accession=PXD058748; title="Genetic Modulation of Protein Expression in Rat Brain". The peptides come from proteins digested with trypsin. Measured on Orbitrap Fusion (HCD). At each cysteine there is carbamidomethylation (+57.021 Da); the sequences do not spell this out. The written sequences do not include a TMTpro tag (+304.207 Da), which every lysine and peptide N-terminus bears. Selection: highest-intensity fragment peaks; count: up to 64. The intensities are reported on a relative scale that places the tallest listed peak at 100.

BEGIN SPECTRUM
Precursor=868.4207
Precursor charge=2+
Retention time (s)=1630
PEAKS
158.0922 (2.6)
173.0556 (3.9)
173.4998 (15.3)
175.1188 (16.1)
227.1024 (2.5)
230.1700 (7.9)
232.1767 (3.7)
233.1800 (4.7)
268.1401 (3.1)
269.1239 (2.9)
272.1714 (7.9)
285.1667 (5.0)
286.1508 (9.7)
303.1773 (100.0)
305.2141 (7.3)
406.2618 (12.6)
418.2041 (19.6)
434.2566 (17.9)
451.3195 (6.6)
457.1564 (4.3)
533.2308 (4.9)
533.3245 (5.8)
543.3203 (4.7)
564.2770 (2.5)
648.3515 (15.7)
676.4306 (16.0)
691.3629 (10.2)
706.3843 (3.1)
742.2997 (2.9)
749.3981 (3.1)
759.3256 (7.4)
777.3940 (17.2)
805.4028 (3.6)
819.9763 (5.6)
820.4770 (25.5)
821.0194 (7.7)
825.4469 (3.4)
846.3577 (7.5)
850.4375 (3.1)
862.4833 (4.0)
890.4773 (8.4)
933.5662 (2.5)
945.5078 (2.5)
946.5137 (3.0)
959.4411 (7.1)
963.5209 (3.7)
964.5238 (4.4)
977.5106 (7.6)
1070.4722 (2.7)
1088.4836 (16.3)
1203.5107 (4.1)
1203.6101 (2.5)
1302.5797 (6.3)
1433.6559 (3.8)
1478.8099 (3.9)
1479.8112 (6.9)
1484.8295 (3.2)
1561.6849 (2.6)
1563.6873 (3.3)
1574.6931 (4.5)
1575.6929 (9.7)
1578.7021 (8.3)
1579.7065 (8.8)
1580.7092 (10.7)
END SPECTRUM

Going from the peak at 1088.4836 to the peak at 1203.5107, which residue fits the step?
The observed gap, 115.0271, agrees with the residue mass of aspartate (D), 115.0269.

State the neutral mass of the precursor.
In daltons, 1734.827, from (m/z − 1.00728) × 2.

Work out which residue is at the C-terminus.
Arginine, symbol R.

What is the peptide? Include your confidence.
- EVDEISPEDDQR, probability 99%

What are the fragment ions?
[(303.1773, "y2"), (418.2041, "y3"), (434.2566, "b1"), (777.3940, "b4"), (1088.4836, "y9"), (175.1188, "y1"), (648.3515, "b3"), (406.2618, "a1"), (286.1508, "y2-NH3"), (890.4773, "b5"), (977.5106, "b6"), (846.3577, "y7"), (759.3256, "y6"), (305.2141, "tag ion"), (959.4411, "y8"), (1302.5797, "y11"), (533.3245, "b2"), (285.1667, "y2-H2O"), (533.2308, "y4"), (457.1564, "int(PEDD)"), (1203.5107, "y10"), (862.4833, "a5"), (1433.6559, "b10"), (749.3981, "a4"), (742.2997, "y6-NH3"), (1070.4722, "y9-H2O"), (158.0922, "y1-NH3"), (227.1024, "int(PE)"), (1203.6101, "b8")]

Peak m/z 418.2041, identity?
The peak at m/z 418.2041 is assigned to y3, which represents the last 3 residues (DQR), charge 1+.

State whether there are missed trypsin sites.
It has none.